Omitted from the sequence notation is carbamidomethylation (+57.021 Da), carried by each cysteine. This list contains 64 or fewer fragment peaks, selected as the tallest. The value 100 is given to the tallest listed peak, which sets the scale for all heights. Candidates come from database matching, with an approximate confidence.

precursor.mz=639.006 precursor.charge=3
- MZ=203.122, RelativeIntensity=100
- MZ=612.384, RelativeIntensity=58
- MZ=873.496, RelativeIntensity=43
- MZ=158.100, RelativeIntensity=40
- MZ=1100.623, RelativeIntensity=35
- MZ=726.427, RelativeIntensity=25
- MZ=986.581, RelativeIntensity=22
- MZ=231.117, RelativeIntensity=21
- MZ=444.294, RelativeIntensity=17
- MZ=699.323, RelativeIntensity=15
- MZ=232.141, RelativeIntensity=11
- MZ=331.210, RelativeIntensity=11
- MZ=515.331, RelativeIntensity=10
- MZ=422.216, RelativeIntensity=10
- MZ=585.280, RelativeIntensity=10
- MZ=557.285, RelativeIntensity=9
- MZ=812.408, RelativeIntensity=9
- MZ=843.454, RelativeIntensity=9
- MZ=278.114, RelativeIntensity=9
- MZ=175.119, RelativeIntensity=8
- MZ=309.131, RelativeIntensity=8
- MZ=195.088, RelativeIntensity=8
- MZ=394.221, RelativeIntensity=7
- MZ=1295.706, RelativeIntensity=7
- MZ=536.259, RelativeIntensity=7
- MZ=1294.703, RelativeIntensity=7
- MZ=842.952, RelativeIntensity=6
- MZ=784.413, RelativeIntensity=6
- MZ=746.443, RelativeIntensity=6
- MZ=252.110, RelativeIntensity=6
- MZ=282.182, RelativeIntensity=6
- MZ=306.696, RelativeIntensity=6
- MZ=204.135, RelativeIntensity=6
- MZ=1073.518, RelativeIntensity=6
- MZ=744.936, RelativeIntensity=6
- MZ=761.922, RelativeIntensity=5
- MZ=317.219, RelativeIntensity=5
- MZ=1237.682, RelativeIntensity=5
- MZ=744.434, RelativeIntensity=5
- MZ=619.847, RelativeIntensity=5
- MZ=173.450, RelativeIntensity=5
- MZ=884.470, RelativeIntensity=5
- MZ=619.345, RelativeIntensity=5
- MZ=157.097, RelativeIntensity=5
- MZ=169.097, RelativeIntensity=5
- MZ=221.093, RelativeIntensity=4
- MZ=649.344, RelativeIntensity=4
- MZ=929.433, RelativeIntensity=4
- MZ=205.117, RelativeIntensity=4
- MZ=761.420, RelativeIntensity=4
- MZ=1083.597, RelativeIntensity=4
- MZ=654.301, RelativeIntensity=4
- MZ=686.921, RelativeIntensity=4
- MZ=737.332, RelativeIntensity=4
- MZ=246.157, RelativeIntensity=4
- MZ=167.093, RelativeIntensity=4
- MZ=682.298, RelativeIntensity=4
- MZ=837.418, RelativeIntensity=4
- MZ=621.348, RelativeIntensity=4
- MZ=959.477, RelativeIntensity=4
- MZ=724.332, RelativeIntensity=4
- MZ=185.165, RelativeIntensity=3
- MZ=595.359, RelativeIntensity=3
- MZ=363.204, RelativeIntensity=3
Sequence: MVYGGLGHNIFNPALVGR
Posterior probability: 99%
PTMs: none
Formula: C87H135N25O22S
Bonds covered: 14 of 17
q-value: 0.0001
Neutral mass: 1913.996 Da
Stretches of unproven order: M1-V2, G4-L6
Explained peaks: 157.097 [int(VG)], 167.093 [int(GH-CO)], 169.097 [int(PA)], 175.119 [y(1)], 195.088 [int(GH)], 203.122 [a(2)], 221.093 [int(YG)], 231.117 [b(2)], 232.141 [y(2)], 252.110 [int(HN)], 278.114 [int(YGG)], 282.182 [int(PAL)], 306.696 [y(6)++], 309.131 [int(GHN)], 331.210 [y(3)], 422.216 [int(LGHN)], 444.294 [y(4)], 515.331 [y(5)], 595.359 [y(6)-NH3], 612.384 [y(6)], 619.345 [y(11)++], 619.847 [y(11)++ 13C], 726.427 [y(7)], 761.420 [y(15)++], 761.922 [y(15)++ 13C], 842.952 [y(16)++], 843.454 [y(16)++ 13C], 873.496 [y(8)], 929.433 [b(9)], 986.581 [y(9)], 1083.597 [y(10)-NH3], 1100.623 [y(10)], 1237.682 [y(11)], 1294.703 [y(12)], 1295.706 [y(12) 13C]

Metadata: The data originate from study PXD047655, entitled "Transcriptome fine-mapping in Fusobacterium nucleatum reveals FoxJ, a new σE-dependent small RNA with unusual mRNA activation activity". The analysed material came from Fusobacterium nucleatum subsp. nucleatum ATCC 23726. Conditions of this sample: strain: ATCC 23726; material: cells; genome: NZ_CP028109.1. Enzyme: trypsin. Recorded with HCD fragmentation (instrument: Orbitrap Fusion).